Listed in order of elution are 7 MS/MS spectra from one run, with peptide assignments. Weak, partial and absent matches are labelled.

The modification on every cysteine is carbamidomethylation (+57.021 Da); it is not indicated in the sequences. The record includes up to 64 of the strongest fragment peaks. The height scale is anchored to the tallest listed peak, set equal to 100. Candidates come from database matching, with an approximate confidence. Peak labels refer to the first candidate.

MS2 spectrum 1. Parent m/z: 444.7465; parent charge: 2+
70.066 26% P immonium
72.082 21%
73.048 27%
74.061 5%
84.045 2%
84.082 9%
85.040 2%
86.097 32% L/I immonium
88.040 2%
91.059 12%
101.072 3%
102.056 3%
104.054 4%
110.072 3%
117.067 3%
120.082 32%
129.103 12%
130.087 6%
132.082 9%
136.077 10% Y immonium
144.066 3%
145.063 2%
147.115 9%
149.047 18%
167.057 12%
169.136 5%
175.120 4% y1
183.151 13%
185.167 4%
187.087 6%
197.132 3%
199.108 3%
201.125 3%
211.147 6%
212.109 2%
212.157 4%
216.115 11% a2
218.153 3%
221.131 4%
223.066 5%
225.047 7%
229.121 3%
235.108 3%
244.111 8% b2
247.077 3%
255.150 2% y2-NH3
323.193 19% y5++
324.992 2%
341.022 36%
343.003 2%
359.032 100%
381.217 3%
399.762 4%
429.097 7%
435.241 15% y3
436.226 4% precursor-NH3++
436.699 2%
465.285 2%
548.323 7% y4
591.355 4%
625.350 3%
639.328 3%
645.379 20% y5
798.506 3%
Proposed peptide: GWPIYPR (confidence 30%)
Observed mass: 887.478 Da

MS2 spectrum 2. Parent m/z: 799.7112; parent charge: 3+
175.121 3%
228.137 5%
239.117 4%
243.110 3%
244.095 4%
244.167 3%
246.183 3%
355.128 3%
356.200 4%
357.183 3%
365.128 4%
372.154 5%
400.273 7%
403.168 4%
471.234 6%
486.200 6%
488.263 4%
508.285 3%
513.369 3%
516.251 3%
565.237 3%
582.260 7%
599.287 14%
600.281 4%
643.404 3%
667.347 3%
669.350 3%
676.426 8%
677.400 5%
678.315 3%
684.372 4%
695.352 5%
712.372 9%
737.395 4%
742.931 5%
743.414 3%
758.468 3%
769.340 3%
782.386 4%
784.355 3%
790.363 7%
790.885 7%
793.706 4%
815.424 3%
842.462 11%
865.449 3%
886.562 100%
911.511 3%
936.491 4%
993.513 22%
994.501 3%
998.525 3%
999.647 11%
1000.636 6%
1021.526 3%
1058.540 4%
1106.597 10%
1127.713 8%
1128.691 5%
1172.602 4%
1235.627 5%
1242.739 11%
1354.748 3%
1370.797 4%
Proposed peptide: no reliable match
Observed mass: 2396.112 Da

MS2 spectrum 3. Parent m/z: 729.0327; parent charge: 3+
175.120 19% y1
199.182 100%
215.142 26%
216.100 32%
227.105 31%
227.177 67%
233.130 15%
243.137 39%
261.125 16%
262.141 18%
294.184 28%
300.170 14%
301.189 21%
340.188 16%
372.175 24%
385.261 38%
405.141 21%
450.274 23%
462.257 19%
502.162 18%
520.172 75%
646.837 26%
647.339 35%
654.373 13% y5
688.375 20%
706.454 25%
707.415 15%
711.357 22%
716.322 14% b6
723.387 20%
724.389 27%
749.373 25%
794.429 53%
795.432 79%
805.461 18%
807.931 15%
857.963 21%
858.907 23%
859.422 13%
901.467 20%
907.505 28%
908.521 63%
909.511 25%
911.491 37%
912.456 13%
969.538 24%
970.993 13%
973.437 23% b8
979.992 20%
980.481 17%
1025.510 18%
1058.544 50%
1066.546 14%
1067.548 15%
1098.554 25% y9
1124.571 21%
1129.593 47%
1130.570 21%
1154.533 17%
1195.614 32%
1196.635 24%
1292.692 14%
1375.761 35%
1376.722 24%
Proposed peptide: HACSLFQELESDIQLTHR selected as M+1 (confidence 45%)
Observed mass: 2184.076 Da (M+1 peak)

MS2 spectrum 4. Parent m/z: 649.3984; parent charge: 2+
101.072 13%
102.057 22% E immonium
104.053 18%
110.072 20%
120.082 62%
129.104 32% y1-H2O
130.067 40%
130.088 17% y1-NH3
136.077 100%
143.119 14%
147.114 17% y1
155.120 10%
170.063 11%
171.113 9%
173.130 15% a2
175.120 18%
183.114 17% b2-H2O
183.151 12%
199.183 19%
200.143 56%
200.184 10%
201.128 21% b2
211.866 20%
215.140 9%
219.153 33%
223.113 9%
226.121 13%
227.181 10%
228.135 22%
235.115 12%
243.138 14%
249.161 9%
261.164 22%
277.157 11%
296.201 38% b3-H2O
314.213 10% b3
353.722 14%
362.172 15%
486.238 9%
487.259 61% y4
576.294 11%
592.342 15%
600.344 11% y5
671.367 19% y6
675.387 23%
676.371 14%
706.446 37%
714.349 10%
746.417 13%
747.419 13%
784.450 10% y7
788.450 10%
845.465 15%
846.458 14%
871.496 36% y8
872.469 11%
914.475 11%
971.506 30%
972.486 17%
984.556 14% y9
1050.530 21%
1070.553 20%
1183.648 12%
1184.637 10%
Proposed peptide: LSLISIALPENK (confidence 99%)
Modifications: none; Chemical formula: C59H104N14O18; Calculated monoisotopic mass: 1296.7653 Da; From protein: E3 ubiquitin-protein ligase HUWE1 (HUWE1, Q7Z6Z7); Observed mass: 1296.782 Da; Cleavage: one end was not made by the enzyme

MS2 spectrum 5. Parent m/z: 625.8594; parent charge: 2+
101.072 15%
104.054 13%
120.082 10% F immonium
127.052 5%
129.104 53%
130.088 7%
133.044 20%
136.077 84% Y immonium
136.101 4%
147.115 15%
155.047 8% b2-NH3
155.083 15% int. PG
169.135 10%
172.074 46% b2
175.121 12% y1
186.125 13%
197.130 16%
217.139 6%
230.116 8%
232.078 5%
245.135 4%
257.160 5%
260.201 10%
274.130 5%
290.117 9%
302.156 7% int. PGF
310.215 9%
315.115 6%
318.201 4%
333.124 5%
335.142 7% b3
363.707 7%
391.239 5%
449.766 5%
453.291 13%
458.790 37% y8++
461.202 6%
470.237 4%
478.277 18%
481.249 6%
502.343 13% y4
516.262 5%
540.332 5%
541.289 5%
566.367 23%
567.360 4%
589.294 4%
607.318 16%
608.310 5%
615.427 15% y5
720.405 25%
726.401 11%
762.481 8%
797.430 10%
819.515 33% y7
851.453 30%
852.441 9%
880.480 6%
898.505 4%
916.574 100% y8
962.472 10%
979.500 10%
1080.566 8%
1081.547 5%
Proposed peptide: GNYPGFLTILR (confidence 99%)
Modifications: none; Chemical formula: C59H91N15O15; Calculated monoisotopic mass: 1249.6819 Da; From protein: THO complex subunit 2 (THOC2, Q8NI27); Observed mass: 1249.704 Da; Cleavage: one end was not made by the enzyme

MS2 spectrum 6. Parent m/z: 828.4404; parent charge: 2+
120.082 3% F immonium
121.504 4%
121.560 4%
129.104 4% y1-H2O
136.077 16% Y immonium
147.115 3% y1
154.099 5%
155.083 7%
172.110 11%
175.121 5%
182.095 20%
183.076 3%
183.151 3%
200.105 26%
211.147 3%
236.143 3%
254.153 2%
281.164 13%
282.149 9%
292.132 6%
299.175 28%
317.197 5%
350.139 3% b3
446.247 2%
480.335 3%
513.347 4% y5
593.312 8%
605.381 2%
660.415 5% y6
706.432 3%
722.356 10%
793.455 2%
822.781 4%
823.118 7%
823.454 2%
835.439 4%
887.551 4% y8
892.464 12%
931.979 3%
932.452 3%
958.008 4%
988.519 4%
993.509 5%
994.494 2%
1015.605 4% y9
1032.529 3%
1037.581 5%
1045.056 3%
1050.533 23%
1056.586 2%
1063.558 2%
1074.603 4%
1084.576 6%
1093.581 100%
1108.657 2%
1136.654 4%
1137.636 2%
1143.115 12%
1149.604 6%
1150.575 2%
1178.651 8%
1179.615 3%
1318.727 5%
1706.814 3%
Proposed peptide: DAYQYQNIFGPLVK (confidence 85%)
Modifications: none; Chemical formula: C78H114N18O22; Calculated monoisotopic mass: 1654.8355 Da; From protein: Regulator of nonsense transcripts 1 (UPF1, Q92900); Observed mass: 1654.866 Da; Cleavage: one end was not made by the enzyme

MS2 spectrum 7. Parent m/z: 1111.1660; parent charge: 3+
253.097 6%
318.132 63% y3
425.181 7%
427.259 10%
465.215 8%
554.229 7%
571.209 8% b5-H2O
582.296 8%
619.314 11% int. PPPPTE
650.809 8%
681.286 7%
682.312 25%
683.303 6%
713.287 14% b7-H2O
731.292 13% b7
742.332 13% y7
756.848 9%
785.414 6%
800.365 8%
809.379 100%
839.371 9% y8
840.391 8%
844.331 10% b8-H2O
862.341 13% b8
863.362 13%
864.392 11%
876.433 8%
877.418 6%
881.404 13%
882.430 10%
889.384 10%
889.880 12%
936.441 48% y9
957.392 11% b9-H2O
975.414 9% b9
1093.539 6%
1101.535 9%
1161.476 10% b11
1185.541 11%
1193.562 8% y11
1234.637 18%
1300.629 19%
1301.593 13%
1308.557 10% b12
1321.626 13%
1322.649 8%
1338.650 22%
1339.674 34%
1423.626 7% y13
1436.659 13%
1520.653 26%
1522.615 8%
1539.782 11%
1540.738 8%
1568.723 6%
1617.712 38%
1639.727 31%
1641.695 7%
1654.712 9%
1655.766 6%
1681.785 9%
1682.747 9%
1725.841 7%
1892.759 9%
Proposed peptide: EQDDTAAMLADFIDCPP[Oxidation]DDEKPPPPTEPDS selected as M+2 (confidence 45%); alternatively EQDDTAAMLADFIDCP[Oxidation]PDDEKPPPPTEPDS selected as M+2 (confidence 45%)
The fragments leave the site open.
From protein: Proline-, glutamic acid- and leucine-rich protein 1 (PELP1, Q8IZL8); Observed mass: 3330.476 Da (M+2 peak)

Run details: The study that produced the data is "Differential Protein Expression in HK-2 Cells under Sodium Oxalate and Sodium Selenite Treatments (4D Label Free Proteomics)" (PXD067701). The sample originates from Homo sapiens. The sample: strain: HK-2; material: cells. Cleaved with trypsin. MS instrument: Q Exactive | fragmentation: HCD.